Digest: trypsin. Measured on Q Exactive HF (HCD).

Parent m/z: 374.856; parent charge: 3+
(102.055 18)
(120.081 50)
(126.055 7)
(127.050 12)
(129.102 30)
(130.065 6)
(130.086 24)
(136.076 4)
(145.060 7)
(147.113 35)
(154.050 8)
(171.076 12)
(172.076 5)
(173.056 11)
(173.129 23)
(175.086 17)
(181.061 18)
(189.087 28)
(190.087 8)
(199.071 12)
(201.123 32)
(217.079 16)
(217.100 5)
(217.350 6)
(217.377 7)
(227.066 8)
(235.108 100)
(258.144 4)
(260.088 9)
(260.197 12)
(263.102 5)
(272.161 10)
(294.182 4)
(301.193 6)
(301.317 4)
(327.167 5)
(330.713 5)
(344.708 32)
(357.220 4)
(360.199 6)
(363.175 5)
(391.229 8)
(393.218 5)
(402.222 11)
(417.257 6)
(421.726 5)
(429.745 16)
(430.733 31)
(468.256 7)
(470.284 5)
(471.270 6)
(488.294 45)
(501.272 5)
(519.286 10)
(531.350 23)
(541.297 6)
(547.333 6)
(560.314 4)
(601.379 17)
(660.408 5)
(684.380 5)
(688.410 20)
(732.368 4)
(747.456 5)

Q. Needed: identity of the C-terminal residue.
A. Lysine, K.

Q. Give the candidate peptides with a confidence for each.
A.
#1 DFGDSLARGGK | 99%

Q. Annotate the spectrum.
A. 235.108 a2, 120.081 immonium F, 488.294 y5, 147.113 y1, 201.123 SL internal, 344.708 y7^2, 430.733 y9^2, 129.102 y1-18, 130.086 y1-17, 173.129 SL-28 internal, 688.410 y7, 601.379 y6, 173.056 GD internal, 402.222 y8^2, 272.161 SLA internal, 260.088 GDS internal, 145.060 GD-28 internal, 471.270 y5-17, 301.193 y6^2, 417.257 y4, 421.726 y9-18^2, 393.218 y8-18^2, 263.102 b2

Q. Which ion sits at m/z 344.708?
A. m/z 344.708 is labelled y7^2, which refers to the last 7 residues (SLARGGK), charge 2+.

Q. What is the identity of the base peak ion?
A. The ion observed at m/z 235.108 is a2. It represents the first 2 residues (DF), charge 1+, minus CO.

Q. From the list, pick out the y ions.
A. y1, y4, y5, y6, y7, y8 and y9.